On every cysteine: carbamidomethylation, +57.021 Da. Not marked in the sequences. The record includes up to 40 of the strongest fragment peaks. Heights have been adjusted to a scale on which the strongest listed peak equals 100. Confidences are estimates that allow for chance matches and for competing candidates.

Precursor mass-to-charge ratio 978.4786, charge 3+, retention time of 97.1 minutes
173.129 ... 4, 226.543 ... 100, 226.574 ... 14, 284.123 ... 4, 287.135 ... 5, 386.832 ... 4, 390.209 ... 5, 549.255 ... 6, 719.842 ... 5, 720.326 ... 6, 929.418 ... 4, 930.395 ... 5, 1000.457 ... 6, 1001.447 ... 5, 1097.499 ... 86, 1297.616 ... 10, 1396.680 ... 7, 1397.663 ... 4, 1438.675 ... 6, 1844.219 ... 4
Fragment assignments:
y3 +SQR 390.209
y7 929.418
y8 +A 1000.457
y9 +P 1097.499
y9²⁺ 549.255
y11 +TV 1297.616
y12 +V 1396.680
b14 1438.675
b3-H2O 284.123
int(TNA) 287.135
Putative peptide: ETAESYLGTTVTNAVVTVPAYFNDSQR (high)
Theoretical neutral mass: 2932.4090 Da | Bonds covered: 7 of 26 | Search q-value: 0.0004 | Measured neutral mass: 2932.414 Da | Stretches of unproven order: E1-A14, T17-V18, Y21-D24, S25-R27

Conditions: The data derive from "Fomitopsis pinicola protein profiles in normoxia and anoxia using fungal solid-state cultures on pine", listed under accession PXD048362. The sample was sourced from Fomitopsis pinicola. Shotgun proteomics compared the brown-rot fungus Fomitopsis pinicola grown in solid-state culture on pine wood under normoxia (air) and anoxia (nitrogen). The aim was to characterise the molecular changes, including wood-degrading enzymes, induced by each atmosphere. Proteolysis: trypsin. These spectra were measured on Orbitrap Exploris 480.